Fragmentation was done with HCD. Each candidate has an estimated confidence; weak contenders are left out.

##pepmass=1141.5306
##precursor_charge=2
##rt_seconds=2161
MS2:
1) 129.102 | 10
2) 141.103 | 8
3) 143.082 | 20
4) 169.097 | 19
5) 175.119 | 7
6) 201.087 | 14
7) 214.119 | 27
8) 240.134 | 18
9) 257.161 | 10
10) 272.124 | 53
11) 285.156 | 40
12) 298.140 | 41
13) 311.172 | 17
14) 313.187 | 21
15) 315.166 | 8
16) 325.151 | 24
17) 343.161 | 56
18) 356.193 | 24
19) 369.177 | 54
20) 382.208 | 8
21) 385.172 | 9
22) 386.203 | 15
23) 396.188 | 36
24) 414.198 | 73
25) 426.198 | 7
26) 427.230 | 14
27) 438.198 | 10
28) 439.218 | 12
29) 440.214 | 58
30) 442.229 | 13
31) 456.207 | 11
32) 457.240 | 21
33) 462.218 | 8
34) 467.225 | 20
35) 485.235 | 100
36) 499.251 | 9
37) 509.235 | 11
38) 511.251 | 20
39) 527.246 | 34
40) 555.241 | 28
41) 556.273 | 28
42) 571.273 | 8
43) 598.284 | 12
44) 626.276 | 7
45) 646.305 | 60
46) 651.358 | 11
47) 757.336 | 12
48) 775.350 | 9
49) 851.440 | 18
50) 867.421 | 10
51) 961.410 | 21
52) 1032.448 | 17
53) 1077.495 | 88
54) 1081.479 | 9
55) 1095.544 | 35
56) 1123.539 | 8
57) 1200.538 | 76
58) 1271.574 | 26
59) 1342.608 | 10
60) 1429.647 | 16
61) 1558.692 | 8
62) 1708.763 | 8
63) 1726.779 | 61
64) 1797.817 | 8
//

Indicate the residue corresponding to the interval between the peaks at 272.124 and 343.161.
With a residue mass of 71.037, alanine (A) matches the gap of 71.037.

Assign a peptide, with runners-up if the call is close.
AAEAAAAPAESAAPAAGEEPSKEEG
Certainty: 99%

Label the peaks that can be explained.
462.218 -> y4; 646.305 -> y6; 775.350 -> y7; 961.410 -> y9; 1032.448 -> y10; 1200.538 -> y12; 1271.574 -> y13; 1342.608 -> y14; 1429.647 -> y15; 1558.692 -> y16; 1726.779 -> y18; 1797.817 -> y19; 143.082 -> b2; 272.124 -> b3; 343.161 -> b4; 414.198 -> b5; 485.235 -> b6; 556.273 -> b7; 757.336 -> y7-H2O; 1708.763 -> y18-H2O; 325.151 -> b4-H2O; 396.188 -> b5-H2O; 467.225 -> b6-H2O; 315.166 -> a4; 386.203 -> a5; 457.240 -> a6; 141.103 -> int(AP-CO); 169.097 -> int(AP); 201.087 -> int(AE); 214.119 -> int(AAA); 240.134 -> int(AAP); 285.156 -> int(AAAA); 298.140 -> int(PAE); 311.172 -> int(AAAP); 313.187 -> int(PSK); 369.177 -> int(APAE); 385.172 -> int(PAES); 426.198 -> int(PAAGE); 442.229 -> int(EPSK); 456.207 -> int(PAESA); 527.246 -> int(PAESAA); 555.241 -> int(PAAGEE); 571.273 -> int(PSKEE)